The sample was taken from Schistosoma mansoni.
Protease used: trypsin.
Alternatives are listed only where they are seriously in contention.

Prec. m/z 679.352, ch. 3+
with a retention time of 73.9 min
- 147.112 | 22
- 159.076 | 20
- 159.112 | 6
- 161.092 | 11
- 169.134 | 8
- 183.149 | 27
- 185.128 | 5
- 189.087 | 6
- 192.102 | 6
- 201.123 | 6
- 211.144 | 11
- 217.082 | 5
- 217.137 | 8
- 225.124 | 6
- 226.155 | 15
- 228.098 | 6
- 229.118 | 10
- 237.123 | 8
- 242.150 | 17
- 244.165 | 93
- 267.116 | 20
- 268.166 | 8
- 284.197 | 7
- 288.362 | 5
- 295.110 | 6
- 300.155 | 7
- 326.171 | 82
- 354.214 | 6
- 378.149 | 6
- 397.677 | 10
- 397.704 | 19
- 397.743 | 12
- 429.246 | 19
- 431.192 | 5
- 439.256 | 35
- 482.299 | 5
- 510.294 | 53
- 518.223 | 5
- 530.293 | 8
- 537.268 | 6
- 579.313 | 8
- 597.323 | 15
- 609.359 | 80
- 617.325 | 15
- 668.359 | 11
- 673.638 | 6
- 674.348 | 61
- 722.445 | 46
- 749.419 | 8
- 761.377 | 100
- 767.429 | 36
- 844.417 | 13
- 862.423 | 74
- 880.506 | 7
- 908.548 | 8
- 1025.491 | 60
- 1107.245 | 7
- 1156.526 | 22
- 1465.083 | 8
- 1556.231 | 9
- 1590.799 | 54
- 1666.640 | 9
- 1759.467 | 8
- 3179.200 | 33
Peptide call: ASPLDLAVIMYTSGSTGQPK (prob. 99%)
Elemental formula: C89H146N22O30S
Explained intensity: 74%
Backbone bonds with an ion: 14 of 19
Order taken from the database: A1-S2, P3-L6, G17-Q18
Annotation: y1 (147.112); b2 (159.076); internal TS-CO (161.092); internal PL-CO (183.149); internal LA (185.128); internal TS (189.087); internal LD-CO (201.123); internal PL (211.144); y2-H2O (226.155); internal LD (229.118); y2 (244.165); internal MY-CO (267.116); internal LAV (284.197); internal MY (295.110); internal DLA (300.155); internal PLD (326.171); y3-H2O (354.214); y4 (429.246); internal PLDL (439.256); internal PLDLA (510.294); y5 (530.293); b6-H2O (579.313); b6 (597.323); internal PLDLAV (609.359); y6 (617.325); b7 (668.359); y7 (674.348); b8-H2O (749.419); y8 (761.377); b8 (767.429); y9-H2O (844.417); y9 (862.423); b9 (880.506); y10 (1025.491); y11 (1156.526)